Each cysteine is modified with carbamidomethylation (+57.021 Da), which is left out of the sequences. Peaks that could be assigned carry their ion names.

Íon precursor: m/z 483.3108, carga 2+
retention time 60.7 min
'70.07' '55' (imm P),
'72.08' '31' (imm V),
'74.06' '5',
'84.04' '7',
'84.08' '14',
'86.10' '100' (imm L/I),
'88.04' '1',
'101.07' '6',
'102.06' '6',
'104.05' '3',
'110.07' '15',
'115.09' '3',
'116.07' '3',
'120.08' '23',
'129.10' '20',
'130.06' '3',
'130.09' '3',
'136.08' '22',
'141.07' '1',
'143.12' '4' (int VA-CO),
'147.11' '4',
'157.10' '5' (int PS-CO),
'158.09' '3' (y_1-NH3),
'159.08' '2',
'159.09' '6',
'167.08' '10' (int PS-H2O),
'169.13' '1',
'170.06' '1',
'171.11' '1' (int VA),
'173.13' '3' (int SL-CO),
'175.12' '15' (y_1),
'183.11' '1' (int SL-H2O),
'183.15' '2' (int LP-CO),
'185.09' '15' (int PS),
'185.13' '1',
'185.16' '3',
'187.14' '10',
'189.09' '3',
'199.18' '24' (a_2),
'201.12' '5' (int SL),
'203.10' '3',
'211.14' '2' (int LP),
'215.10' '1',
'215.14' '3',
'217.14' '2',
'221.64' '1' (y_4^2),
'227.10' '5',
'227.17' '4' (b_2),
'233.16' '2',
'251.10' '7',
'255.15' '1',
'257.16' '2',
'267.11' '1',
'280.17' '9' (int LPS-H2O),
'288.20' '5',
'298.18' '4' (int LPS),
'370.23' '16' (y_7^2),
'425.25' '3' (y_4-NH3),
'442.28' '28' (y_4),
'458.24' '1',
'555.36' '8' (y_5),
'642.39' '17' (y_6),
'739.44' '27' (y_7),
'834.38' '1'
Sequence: LLPSLPVAR
Confidence: 0.99
Modifications: none; Chemical formula: C45H80N12O11; Monoisotopic mass: 964.6070 Da; Error: +0.1 ppm; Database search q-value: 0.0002; Protein match: Membrane protein (MXAN_6687, Q1CXR9); Location: 310-318; Organism: Myxococcus xanthus; Order not fixed by the main ion series: P6-A8

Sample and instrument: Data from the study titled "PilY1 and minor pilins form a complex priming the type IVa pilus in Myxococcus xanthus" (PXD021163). The analysed material came from Myxococcus xanthus DK 1622. The sample: strain: DK1622 derivative. Cleaved with trypsin. Instrument used: Q Exactive.